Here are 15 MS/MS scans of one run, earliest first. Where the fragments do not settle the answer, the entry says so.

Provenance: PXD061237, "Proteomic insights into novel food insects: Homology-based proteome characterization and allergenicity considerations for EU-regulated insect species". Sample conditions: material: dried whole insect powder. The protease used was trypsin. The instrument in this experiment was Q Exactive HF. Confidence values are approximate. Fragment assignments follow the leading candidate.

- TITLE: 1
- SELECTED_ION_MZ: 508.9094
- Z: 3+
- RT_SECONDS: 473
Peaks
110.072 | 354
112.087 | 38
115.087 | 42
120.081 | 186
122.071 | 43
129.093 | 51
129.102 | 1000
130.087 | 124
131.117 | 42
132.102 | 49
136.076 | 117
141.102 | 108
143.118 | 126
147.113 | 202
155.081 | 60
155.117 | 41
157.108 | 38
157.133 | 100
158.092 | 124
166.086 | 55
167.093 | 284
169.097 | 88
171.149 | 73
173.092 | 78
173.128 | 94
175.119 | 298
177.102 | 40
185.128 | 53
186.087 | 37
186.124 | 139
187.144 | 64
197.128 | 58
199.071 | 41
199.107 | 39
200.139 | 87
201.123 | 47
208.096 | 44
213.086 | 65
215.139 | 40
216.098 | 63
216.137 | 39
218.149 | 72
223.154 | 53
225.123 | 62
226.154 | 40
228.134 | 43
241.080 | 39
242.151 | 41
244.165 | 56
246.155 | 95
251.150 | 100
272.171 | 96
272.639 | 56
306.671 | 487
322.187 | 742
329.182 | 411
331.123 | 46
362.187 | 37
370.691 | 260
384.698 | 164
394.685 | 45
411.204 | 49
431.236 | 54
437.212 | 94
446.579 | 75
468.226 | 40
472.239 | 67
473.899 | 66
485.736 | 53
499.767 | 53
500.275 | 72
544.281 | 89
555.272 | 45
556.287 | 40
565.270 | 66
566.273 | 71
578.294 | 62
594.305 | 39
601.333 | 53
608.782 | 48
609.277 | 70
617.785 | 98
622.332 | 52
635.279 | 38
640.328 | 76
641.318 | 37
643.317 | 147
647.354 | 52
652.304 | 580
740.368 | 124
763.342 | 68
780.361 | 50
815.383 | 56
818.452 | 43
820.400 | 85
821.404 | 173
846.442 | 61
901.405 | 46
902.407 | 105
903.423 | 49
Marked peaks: no ion series assigned
Putative peptide: no peptide assigned

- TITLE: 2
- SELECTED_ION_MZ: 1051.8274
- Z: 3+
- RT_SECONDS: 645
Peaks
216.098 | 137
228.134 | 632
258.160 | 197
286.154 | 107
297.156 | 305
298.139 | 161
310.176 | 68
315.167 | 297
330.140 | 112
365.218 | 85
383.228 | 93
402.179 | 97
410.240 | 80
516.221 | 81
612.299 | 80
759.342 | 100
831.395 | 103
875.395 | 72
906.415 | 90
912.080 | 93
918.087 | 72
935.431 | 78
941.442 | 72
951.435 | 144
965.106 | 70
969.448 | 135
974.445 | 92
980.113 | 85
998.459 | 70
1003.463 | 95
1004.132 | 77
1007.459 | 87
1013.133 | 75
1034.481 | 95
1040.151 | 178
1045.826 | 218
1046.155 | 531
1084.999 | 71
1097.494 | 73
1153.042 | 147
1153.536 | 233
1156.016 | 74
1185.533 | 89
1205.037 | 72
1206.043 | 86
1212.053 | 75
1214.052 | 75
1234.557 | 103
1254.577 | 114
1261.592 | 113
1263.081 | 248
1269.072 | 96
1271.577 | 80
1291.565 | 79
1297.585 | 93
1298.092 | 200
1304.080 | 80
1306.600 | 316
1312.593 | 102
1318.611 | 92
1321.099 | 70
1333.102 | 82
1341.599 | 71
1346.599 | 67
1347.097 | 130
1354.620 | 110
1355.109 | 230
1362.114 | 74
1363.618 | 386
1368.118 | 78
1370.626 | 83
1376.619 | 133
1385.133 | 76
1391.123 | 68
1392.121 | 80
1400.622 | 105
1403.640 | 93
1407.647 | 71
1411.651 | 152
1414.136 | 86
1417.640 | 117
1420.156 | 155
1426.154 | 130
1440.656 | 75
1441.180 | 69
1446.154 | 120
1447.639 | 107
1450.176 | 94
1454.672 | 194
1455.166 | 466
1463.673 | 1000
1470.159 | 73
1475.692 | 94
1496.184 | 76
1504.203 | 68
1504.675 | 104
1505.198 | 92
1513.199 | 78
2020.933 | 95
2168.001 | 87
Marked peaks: no ion series assigned
Putative peptide: no peptide assigned

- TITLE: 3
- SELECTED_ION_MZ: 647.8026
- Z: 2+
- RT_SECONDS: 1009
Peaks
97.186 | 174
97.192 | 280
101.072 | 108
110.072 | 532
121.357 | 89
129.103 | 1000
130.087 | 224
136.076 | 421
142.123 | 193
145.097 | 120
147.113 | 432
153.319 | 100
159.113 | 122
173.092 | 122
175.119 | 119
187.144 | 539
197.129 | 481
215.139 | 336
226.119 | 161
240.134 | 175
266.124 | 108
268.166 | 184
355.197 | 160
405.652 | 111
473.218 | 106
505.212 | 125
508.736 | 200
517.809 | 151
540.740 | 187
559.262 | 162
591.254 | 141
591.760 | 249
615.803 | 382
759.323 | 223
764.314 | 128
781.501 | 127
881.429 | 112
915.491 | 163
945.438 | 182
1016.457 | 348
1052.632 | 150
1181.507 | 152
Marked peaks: no ion series assigned
Putative peptide: unassigned

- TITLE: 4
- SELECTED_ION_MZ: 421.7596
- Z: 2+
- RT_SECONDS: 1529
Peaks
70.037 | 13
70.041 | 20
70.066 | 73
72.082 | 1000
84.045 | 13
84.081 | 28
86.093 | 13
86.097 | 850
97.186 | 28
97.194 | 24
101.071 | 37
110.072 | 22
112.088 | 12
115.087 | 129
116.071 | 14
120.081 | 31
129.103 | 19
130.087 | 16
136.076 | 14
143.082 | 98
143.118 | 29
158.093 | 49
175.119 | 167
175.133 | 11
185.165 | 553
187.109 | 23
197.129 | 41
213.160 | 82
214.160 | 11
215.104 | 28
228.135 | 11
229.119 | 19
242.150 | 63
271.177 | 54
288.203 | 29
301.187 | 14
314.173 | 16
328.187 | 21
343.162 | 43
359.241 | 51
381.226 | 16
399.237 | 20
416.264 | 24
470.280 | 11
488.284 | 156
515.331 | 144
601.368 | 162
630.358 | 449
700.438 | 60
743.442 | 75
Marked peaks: imm V 72.08; imm Q-NH3 84.05; imm L/I 86.10; imm Q 101.07; imm R-NH3 112.09; y1-NH3 158.09; y1 175.12; a2 185.17; DV-CO internal 187.11; b2 213.16; DV internal 215.10; VQ internal 228.14; ID internal 229.12; QI internal 242.15; y2-NH3 271.18; y2 288.20; b3 328.19; DVQ internal 343.16; y3-NH3 399.24; y3 416.26; y4 515.33; y5 630.36; y6 743.44
Putative peptide: VIDVQIR
Reliability: 95%
Calculated mass: 841.5022 Da
Matched intensity: 77%
Backbone bonds with an ion: 6 of 6
Protein match: Pro-phenoloxidase 2 (PPO2, C0LV92)

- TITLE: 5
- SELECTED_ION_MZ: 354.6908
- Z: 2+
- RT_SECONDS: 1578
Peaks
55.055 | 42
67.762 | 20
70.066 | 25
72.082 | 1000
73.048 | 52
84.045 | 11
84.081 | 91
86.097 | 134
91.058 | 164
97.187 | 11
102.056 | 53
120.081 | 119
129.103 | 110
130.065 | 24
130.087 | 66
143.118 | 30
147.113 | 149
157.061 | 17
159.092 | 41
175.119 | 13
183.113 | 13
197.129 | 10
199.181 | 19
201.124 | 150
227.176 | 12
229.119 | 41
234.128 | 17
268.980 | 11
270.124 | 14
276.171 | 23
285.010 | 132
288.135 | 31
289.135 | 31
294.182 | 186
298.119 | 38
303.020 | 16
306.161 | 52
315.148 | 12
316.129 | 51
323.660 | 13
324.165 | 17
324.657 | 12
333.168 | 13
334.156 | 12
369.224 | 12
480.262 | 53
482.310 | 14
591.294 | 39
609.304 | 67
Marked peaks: no ion series assigned
Putative peptide: unknown

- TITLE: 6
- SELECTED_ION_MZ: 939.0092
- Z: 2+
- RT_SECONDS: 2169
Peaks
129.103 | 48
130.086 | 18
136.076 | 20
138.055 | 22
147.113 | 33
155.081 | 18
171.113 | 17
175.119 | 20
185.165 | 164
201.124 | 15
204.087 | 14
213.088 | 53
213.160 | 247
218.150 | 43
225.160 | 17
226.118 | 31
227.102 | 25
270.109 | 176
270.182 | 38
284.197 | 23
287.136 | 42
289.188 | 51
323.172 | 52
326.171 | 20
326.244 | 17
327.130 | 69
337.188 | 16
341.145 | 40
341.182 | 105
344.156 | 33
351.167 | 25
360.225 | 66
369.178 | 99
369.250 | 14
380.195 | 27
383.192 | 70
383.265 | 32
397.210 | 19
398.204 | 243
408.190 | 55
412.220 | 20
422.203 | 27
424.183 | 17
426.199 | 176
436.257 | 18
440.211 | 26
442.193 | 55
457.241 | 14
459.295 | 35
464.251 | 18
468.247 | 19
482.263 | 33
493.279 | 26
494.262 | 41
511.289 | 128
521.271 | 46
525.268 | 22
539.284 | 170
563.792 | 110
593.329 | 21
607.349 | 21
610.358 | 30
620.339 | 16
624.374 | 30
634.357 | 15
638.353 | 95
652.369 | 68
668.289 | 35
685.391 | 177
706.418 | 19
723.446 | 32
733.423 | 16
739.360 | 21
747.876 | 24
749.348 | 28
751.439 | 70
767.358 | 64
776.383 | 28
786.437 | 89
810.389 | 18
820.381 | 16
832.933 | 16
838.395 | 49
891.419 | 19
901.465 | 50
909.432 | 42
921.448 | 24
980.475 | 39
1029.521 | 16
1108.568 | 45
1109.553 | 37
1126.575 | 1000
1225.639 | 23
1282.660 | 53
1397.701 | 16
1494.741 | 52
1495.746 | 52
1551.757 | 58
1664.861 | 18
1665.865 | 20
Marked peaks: y1-H2O 129.10; y1-NH3 130.09; imm Y 136.08; y1 147.11; y2-NH3 201.12; y2 218.15; y3 289.19; b8-NH3++ 398.20; PKEG internal 412.22; y5-H2O 521.27; y5 539.28; b10++ 563.79; y6 638.35; y7-H2O 733.42; y7 751.44; b10-H2O 1108.57; b10-NH3 1109.55; b10 1126.58
Putative peptide: KANPKEGSWQIVSYAAK
Reliability: 60%

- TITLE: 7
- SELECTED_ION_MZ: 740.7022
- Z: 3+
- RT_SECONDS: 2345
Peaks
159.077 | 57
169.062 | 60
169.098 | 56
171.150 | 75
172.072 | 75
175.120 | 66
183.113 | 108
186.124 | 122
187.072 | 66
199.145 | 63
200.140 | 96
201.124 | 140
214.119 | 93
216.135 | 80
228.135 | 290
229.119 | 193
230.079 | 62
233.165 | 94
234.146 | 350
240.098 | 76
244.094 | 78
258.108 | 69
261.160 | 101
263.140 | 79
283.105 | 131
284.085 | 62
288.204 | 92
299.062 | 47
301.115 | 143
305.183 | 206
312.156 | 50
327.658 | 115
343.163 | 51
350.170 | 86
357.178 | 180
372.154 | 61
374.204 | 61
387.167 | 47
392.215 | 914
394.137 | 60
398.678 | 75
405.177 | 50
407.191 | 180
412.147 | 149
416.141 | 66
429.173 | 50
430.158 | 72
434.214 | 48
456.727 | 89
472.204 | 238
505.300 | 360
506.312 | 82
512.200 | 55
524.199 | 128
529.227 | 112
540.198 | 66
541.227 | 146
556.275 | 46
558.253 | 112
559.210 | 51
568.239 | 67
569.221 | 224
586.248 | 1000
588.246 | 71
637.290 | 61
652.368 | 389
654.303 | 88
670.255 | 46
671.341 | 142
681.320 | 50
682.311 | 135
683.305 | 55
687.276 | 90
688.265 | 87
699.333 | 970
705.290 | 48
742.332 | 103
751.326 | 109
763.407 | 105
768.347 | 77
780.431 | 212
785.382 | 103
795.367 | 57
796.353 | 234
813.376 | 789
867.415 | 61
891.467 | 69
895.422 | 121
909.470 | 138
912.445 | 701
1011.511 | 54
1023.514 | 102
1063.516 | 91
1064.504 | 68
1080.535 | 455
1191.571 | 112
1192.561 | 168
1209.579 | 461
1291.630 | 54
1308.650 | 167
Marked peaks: no ion series assigned
Putative peptide: no peptide assigned

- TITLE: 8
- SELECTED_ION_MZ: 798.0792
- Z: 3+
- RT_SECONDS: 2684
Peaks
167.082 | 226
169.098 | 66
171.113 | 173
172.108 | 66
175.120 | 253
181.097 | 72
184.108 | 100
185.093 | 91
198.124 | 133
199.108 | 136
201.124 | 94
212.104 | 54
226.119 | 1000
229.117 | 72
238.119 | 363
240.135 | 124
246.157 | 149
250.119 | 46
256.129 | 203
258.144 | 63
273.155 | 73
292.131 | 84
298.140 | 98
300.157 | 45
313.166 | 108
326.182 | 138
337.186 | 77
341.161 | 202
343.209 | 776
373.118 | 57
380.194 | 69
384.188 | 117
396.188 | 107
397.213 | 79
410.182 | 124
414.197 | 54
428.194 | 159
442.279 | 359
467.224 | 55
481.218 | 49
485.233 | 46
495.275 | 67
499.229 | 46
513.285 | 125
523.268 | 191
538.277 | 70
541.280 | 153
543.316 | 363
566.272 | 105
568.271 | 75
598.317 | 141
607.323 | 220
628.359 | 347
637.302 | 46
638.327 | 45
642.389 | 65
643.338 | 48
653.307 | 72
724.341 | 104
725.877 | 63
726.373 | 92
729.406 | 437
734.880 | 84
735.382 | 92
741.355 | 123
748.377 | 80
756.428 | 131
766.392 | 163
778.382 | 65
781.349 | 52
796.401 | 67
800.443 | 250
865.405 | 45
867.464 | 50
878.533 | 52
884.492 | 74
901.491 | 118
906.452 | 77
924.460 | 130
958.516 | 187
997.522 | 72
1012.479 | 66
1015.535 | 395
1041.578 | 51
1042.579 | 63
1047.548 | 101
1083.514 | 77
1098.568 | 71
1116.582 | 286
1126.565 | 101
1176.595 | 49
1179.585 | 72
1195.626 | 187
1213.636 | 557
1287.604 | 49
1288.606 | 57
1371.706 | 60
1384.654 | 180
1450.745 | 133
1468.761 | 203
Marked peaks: no ion series assigned
Putative peptide: no reliable match

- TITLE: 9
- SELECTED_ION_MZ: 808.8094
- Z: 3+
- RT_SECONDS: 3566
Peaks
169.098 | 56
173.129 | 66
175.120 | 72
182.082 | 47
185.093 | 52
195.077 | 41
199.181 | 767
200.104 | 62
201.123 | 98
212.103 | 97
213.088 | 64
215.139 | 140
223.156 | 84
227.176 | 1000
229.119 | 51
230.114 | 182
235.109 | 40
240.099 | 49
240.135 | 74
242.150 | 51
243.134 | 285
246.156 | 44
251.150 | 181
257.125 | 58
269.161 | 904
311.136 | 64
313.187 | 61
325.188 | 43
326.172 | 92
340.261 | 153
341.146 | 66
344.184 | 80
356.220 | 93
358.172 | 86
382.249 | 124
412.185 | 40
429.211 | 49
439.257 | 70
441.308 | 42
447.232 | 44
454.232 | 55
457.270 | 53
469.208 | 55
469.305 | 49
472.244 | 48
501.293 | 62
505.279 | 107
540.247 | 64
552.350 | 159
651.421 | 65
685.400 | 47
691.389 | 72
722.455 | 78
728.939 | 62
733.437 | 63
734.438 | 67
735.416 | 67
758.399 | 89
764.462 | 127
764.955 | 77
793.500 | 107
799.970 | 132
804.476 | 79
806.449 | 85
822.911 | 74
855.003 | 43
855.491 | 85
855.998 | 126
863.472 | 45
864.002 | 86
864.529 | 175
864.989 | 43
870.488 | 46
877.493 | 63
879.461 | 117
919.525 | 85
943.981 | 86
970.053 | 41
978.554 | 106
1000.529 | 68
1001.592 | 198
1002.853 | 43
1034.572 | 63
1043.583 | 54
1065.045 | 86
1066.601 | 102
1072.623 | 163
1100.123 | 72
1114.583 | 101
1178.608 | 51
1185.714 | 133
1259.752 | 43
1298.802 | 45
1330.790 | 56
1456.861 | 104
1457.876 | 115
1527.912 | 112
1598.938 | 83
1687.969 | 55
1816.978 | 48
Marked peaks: no ion series assigned
Putative peptide: none found

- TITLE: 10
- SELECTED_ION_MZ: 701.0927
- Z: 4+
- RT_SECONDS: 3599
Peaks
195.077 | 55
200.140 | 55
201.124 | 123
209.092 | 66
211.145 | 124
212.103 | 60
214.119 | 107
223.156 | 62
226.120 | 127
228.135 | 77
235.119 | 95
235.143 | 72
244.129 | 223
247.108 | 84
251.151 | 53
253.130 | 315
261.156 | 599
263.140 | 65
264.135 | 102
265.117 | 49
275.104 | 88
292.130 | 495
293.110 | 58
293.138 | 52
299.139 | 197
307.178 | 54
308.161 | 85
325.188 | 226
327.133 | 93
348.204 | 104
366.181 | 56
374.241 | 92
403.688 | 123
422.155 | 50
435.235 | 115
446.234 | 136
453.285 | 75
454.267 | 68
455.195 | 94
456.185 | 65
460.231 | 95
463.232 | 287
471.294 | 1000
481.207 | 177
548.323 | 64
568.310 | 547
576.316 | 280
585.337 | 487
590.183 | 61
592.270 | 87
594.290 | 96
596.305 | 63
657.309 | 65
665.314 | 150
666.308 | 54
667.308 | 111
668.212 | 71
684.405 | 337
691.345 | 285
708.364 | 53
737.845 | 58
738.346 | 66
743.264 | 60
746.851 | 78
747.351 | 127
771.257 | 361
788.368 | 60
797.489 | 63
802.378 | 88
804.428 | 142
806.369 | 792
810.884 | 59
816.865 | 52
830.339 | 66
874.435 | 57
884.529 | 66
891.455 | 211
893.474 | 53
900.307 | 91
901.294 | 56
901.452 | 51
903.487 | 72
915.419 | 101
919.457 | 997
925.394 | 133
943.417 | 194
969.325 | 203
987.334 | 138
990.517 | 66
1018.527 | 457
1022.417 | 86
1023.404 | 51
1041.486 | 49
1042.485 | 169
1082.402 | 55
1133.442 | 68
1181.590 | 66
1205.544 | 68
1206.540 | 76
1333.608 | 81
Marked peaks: no ion series assigned
Putative peptide: unassigned

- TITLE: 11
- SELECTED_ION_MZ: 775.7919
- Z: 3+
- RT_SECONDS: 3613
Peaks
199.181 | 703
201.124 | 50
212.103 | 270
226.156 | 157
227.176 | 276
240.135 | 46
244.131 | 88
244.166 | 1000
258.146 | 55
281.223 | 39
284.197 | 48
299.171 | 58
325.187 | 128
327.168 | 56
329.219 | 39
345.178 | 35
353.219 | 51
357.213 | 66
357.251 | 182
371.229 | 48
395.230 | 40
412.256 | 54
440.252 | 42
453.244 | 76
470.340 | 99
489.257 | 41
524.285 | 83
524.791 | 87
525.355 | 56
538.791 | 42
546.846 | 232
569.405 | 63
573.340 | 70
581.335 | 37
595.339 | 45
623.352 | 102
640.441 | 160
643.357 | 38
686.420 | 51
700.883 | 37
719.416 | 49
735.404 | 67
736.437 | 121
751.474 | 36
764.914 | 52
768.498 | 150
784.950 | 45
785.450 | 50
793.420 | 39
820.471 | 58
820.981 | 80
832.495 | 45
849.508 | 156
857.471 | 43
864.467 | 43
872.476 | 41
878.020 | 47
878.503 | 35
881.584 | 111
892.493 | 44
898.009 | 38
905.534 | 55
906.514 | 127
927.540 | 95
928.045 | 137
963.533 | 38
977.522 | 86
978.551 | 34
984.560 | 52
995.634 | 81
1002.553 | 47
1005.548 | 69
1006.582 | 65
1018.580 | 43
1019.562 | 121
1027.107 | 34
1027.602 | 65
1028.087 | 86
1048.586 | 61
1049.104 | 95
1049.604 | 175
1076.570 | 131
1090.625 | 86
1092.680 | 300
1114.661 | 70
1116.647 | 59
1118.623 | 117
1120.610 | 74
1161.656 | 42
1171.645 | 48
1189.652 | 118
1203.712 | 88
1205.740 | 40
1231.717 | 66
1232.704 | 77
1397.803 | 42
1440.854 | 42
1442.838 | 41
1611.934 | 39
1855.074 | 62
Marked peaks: no ion series assigned
Putative peptide: none found

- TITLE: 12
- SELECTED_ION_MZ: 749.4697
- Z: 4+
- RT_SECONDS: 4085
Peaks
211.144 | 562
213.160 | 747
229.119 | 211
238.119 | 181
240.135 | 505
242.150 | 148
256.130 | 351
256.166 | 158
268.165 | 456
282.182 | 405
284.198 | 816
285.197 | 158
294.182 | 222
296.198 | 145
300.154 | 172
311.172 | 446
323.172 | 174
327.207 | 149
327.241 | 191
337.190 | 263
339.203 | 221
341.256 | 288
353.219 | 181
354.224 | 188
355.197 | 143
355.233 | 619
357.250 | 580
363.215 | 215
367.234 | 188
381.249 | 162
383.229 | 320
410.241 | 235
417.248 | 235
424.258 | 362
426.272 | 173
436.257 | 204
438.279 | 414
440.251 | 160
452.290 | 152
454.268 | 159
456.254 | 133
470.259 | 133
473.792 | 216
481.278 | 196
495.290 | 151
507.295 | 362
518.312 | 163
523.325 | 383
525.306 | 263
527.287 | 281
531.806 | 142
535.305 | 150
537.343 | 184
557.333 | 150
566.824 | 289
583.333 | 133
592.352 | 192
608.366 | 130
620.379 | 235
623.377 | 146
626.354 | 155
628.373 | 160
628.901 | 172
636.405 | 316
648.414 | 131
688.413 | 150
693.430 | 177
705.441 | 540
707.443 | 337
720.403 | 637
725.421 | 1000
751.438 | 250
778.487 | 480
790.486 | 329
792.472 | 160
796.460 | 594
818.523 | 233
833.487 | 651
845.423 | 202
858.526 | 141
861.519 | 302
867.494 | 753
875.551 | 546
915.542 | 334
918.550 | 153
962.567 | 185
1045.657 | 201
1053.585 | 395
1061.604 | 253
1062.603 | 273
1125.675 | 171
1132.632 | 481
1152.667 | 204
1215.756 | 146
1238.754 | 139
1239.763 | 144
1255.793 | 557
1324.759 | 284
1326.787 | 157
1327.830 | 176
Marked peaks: no ion series assigned
Putative peptide: unknown

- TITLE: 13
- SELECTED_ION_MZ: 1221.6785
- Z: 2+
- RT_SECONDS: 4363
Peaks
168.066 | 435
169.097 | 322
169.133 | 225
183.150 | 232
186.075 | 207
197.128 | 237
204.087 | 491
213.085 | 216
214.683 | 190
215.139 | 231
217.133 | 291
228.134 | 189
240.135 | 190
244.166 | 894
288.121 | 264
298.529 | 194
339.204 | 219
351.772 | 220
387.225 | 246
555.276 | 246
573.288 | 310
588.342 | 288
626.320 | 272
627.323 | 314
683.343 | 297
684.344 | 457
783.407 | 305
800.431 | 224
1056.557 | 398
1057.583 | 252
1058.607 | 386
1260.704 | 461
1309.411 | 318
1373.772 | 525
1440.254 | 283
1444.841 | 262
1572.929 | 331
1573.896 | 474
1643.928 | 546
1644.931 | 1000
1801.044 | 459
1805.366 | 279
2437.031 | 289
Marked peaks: no ion series assigned
Putative peptide: none found

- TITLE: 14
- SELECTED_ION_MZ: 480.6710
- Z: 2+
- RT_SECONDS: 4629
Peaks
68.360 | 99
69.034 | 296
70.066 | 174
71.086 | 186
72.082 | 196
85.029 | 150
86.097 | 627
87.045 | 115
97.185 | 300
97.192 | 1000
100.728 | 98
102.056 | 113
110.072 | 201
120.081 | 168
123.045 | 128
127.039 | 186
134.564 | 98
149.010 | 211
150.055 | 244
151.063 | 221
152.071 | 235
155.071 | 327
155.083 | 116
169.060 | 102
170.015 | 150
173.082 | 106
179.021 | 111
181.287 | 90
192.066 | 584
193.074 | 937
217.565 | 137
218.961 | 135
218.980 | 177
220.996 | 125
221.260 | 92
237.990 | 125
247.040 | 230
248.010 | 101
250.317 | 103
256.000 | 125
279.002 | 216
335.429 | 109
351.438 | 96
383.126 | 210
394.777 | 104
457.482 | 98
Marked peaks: no ion series assigned
Putative peptide: no peptide assigned

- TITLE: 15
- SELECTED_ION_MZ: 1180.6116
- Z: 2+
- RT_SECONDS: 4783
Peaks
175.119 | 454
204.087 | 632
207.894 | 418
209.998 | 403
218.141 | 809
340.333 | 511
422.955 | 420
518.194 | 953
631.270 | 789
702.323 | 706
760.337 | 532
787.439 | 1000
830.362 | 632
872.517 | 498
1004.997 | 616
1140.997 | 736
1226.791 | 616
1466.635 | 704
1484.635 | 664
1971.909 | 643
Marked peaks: no ion series assigned
Putative peptide: unassigned